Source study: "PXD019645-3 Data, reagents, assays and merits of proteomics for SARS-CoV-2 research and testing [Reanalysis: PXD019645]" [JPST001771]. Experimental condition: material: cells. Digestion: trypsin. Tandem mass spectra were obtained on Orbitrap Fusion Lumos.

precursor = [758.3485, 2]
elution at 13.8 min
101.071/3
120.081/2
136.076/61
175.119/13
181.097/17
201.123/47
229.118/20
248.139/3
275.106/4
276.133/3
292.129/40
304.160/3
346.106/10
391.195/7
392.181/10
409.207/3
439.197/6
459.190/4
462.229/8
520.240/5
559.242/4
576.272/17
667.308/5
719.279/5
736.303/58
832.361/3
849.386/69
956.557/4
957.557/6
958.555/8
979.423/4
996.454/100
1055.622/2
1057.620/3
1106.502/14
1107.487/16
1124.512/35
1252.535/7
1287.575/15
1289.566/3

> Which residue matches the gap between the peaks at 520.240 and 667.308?
gap=147.068; residue=phenylalanine (F); residue mass=147.068

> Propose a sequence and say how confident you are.
#1 DIYQFLC(+57.02)NASER (0.99)

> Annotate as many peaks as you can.
mz,ion
175.119,y1
304.160,y2
391.195,y3
462.229,y4
576.272,y5
736.303,y6
849.386,y7
996.454,y8
1124.512,y9
1287.575,y10
229.118,b2
392.181,b3
520.240,b4
667.308,b5
559.242,y5-17
719.279,y6-17
832.361,y7-17
979.423,y8-17
1106.502,y9-18
1107.487,b9-18
201.123,a2
248.139,internal QF-28
276.133,internal QF
292.129,internal YQ
439.197,internal YQF
101.071,imm(Q)
120.081,imm(F)
136.076,imm(Y)

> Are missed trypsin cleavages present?
Zero.

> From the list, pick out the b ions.
b2, b3, b4 and b5.